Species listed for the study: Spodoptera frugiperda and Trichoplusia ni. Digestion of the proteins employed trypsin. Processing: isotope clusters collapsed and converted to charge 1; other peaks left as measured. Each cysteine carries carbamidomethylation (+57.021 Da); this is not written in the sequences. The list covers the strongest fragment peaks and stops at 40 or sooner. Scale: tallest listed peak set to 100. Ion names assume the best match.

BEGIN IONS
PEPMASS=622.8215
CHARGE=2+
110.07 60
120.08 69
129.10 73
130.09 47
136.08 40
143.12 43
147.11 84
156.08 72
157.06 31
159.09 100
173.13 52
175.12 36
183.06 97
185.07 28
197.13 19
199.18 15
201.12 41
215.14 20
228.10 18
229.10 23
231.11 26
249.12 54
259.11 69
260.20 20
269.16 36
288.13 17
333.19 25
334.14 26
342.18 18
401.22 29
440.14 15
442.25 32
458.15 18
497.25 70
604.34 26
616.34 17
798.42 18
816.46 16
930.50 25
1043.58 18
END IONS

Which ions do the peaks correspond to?
110.07 = immonium H | 120.08 = immonium F | 156.08 = y1 | 249.12 = a2 | 259.11 = b2-18 | 269.16 = y2 | 334.14 = b3 | 342.18 = int(PML) | 497.25 = y4 | 798.42 = y7

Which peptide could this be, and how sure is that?
1. EFGIVTTPMLH [99%]

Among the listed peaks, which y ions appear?
y1, y2, y4 and y7.

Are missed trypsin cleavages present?
None.

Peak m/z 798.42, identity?
m/z 798.42, ion y7, the last 7 residues (VTTPMLH), charge 1+.

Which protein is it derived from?
Phosphoacetylglucosamine mutase (LOC118270446, A0A9R0EXN3, Spodoptera frugiperda), residues 158 to 168 (shared; other genes: 2).